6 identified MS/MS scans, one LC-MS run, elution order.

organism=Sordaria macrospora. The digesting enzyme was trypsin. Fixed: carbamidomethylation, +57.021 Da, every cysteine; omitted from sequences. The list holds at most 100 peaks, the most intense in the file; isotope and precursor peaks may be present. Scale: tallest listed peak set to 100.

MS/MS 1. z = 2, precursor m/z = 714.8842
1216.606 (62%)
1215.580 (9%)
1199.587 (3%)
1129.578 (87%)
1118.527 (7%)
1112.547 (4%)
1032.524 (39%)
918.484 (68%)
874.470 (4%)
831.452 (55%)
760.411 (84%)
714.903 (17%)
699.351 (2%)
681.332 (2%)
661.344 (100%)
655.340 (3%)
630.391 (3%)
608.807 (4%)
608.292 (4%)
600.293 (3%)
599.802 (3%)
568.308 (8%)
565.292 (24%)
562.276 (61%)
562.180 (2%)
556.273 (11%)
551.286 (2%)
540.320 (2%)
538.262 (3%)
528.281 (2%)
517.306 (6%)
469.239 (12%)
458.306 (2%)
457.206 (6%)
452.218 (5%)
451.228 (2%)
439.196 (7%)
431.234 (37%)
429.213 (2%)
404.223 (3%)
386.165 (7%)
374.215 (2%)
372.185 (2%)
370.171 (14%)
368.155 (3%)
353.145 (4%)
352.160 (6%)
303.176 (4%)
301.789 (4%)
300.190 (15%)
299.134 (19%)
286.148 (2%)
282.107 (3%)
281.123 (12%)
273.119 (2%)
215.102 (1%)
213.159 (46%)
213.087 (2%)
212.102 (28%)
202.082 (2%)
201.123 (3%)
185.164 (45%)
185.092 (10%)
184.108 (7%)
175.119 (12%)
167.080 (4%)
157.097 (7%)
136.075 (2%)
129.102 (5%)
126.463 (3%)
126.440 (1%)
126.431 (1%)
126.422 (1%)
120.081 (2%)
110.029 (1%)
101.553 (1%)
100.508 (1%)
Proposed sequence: VLSPNSAVVMGAQR
Estimated confidence: almost certain
Peak labels: y1 (175.119), y2 (303.176), y3 (374.215), y4 (431.234), y5 (562.276), y6 (661.344), y7 (760.411), y8 (831.452), y9 (918.484), y10 (1032.524), y11 (1129.578), y11(2+) (565.292), y12 (1216.606), y12(2+) (608.807), b2 (213.159), b3 (300.190), y2-NH3 (286.148), y9-NH3(2+) (451.228), y11-NH3 (1112.547), y12-NH3 (1199.587), y12-H2O(2+) (599.802), y12-NH3(2+) (600.293), a2 (185.164), int SP-CO (157.097), int SP-H2O (167.080), int PN-CO (184.108), int SP (185.092), int LS (201.123), int NS (202.082), int PN (212.102), int NSA (273.119), int SPN-H2O (281.123), int SPN (299.134), int PNSA (370.171), int NSAV (372.185), int SPNS (386.165), int PNSAV (469.239), int PNSAVV (568.308)
Apparently also in the isolation window: GGVPDEDEIITQR (2+), giving y3 (404.223), y4 (517.306), y5 (630.391), y9 (1118.527), y10 (1215.580)

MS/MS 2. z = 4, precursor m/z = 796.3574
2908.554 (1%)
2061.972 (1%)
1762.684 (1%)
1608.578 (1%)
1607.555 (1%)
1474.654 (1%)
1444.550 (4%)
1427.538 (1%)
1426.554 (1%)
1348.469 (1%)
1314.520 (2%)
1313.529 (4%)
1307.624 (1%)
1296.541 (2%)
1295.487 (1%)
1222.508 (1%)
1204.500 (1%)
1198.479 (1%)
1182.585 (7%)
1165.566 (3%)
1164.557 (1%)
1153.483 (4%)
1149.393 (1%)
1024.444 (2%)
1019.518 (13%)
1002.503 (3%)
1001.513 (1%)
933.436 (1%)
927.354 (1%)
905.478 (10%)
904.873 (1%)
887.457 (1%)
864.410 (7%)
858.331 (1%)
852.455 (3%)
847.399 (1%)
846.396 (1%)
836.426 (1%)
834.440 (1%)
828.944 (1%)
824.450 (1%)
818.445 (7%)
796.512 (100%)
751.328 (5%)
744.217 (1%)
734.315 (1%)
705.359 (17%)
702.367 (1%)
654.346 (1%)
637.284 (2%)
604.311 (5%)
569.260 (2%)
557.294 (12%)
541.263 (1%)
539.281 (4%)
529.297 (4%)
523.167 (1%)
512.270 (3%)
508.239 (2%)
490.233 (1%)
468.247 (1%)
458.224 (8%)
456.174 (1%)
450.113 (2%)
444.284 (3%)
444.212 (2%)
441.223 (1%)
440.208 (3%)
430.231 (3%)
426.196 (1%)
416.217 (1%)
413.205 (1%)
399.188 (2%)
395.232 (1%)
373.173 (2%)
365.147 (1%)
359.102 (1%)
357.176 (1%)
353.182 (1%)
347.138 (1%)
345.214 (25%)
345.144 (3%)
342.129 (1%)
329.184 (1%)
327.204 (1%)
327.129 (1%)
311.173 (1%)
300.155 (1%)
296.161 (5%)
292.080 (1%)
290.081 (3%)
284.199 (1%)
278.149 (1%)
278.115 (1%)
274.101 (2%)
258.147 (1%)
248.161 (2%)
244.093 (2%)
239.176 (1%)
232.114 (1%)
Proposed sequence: VTGDALPPTPDENLCECMYNSLTCVPTK
Estimated confidence: almost certain
Peak labels: y2 (248.161), y3 (345.214), y4 (444.284), y5 (604.311), y6 (705.359), y6(2+) (353.182), y7 (818.445), y8 (905.478), y9 (1019.518), y10 (1182.585), b3 (258.147), b4 (373.173), b5 (444.212), b6 (557.294), b7 (654.346), b9 (852.455), b13 (1307.624), y3-H2O (327.204), y8-H2O (887.457), y9-H2O (1001.513), y9-NH3 (1002.503), y10-H2O (1164.557), y10-NH3 (1165.566), b5-H2O (426.196), b6-H2O (539.281), b9-H2O (834.440), a5 (416.217), a6 (529.297), a9 (824.450), int EN (244.093), int YN (278.115), int PPT-H2O (278.149), int CE (290.081), int CM (292.080), int PPT (296.161), int DAL (300.155), int PDE (342.129), int YNS-H2O (347.138), int ENL (357.176), int YNS (365.147), int CEC (450.113), int PDEN (456.174), int PPTPD (508.239), int PDENL (569.260), int PPTPDE (637.284)

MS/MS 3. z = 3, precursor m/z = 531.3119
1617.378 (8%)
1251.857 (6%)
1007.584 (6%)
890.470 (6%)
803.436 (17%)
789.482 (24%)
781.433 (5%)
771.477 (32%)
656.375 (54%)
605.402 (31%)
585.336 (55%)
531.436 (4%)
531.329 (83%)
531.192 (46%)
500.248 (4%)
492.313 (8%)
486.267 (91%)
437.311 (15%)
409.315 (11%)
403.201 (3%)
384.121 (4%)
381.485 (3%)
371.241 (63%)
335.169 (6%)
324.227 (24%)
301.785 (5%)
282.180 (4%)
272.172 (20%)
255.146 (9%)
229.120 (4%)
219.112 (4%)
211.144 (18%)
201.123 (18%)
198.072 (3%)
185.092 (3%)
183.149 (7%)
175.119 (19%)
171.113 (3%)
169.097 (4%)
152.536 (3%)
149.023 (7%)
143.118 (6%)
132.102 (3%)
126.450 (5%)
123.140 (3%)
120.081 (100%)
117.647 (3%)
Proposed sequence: IPLLPAPSFAVDVPR
Estimated confidence: almost certain
Peak labels: y1 (175.119), y2 (272.172), y3 (371.241), y4 (486.267), y5 (585.336), y6 (656.375), y7 (803.436), y8 (890.470), b2 (211.144), b3 (324.227), b4 (437.311), b6 (605.402), b8 (789.482), b10 (1007.584), y2-NH3 (255.146), b8-H2O (771.477), a2 (183.149), a4 (409.315), int AV-CO (143.118), int PA (169.097), int AV (171.113), int PS (185.092), int FA (219.112), int LPA (282.180), int PAPSF (500.248), immonium F (120.081)

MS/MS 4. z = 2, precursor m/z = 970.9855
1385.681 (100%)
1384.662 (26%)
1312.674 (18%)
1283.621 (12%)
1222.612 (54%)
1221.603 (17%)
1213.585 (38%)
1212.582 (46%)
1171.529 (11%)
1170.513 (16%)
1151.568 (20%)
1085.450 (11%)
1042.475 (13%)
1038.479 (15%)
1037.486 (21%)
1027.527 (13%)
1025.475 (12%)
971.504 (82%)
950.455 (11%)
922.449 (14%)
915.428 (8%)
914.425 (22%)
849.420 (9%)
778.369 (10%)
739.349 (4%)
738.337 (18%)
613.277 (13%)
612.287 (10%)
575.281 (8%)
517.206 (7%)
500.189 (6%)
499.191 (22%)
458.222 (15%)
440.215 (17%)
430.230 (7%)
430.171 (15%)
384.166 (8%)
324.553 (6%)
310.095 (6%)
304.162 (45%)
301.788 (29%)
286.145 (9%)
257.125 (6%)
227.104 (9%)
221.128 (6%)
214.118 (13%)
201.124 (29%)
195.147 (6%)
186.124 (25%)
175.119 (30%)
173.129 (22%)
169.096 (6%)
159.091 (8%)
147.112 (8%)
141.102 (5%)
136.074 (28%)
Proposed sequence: TVADAVYALDAIYGVDER
Estimated confidence: almost certain
Peak labels: y1 (175.119), y2 (304.162), y5 (575.281), y6 (738.337), y8 (922.449), y9 (1037.486), y11 (1221.603), y12 (1384.662), b2 (201.124), b5 (458.222), y2-H2O (286.145), b5-H2O (440.215), a2 (173.129), a5 (430.230), immonium Y (136.074)

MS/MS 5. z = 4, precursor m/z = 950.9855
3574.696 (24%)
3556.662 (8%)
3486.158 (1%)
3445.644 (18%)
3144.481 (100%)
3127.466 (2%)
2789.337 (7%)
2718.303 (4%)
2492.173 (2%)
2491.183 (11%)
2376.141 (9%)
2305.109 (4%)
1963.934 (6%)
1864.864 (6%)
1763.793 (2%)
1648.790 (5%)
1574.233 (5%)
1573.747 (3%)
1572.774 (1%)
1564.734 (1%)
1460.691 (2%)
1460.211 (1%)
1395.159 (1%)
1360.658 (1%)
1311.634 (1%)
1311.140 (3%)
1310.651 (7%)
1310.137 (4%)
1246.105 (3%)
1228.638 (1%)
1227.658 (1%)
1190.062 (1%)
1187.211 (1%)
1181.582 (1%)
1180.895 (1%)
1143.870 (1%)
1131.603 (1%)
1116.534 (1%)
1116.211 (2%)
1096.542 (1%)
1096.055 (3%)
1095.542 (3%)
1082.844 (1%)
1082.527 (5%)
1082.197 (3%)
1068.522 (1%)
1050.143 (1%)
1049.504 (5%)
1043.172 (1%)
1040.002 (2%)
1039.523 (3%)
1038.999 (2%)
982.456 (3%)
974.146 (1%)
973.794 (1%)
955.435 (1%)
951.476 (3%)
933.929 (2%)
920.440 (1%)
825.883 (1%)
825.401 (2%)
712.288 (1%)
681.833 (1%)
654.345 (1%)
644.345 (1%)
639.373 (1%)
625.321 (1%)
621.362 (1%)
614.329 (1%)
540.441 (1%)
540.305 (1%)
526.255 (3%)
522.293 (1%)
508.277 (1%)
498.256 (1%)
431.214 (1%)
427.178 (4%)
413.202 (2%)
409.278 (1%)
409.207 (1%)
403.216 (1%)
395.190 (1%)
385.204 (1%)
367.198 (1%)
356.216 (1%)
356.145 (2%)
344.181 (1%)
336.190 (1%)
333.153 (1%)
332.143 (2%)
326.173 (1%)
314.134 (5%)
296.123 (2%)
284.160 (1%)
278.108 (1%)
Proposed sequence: LIETTVPEEAVKDADILVTDTWVSMGQEAEAQRR
Estimated confidence: highly likely
Peak labels: y14 (1648.790), y15 (1763.793), y16 (1864.864), y17 (1963.934), y17(2+) (982.456), y18(2+) (1038.999), y19(2+) (1095.542), y20 (2305.109), y21 (2376.141), y22 (2491.183), y22(2+) (1246.105), y23(2+) (1310.137), y24 (2718.303), y25 (2789.337), y25(2+) (1395.159), y28 (3144.481), y28(2+) (1572.774), y31 (3445.644), y32 (3574.696), b3 (356.216), y28-NH3 (3127.466), y32-H2O (3556.662), b5-H2O (540.305), b6-H2O (639.373), b20-NH3(2+) (1068.522), int ETT-H2O (314.134), int ETT (332.143), int IET (344.181), int PEE (356.145), int PEEA (427.178), int PEEAVK (654.345), y22 iso1 (2492.173)

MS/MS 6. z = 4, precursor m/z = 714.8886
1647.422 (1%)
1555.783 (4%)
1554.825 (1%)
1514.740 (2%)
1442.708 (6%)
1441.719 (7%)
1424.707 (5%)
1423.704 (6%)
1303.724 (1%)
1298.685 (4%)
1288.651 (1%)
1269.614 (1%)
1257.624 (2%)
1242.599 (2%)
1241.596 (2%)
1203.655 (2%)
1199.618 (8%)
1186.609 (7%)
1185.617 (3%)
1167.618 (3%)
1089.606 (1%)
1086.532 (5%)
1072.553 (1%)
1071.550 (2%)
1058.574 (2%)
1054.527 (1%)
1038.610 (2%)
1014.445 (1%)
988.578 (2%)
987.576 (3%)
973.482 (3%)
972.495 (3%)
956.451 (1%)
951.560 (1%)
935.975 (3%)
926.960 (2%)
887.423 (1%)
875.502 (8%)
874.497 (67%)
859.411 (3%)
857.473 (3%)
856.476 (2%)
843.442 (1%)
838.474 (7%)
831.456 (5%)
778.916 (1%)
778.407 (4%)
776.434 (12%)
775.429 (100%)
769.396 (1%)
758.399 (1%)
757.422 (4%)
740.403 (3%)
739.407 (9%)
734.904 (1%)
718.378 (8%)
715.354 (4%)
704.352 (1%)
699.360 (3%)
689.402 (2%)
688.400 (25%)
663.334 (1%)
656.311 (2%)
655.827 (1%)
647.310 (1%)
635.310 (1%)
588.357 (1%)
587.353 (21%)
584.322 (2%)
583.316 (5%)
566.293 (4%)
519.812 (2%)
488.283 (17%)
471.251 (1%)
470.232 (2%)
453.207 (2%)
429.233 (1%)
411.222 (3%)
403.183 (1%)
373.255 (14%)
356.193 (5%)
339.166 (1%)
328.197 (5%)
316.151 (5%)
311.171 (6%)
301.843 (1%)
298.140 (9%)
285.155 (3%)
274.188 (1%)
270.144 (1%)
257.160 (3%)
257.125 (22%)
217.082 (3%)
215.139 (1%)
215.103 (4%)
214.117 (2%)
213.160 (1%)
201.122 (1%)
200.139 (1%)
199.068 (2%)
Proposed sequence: ANAVNIDNSDKVSLIVDTLVSTVDVVR
Estimated confidence: almost certain
Peak labels: y2 (274.188), y3 (373.255), y4 (488.283), y5 (587.353), y6 (688.400), y7 (775.429), y8 (874.497), y9 (987.576), y11 (1203.655), b3 (257.125), b4 (356.193), b5 (470.232), b6 (583.316), b10 (1014.445), b12 (1241.596), b14 (1441.719), b15 (1554.825), y2-NH3 (257.160), y4-NH3 (471.251), y7-H2O (757.422), y7-NH3 (758.399), y8-H2O (856.476), y8-NH3 (857.473), y8-NH3(2+) (429.233), y11-NH3 (1186.609), y22-NH3(2+) (1185.617), b4-NH3 (339.166), b5-NH3 (453.207), b6-NH3 (566.293), b13-H2O(2+) (655.827), b13-NH3(2+) (656.311), b14-H2O (1423.704), b15-NH3(2+) (769.396), b18-NH3(2+) (926.960), a4 (328.197), int SL (201.122), int IV (213.160), int VN (214.117), int VD (215.103), int TL (215.139), int DT (217.082), int NAV (285.155), int VDT-H2O (298.140), int VDT (316.151), int STVD (403.183), b6 iso1 (584.322), y5 iso1 (588.357), y6 iso1 (689.402), y7 iso1 (776.434), y8 iso1 (875.502), y9 iso1 (988.578), b12 iso1 (1242.599), b14-H2O iso1 (1424.707)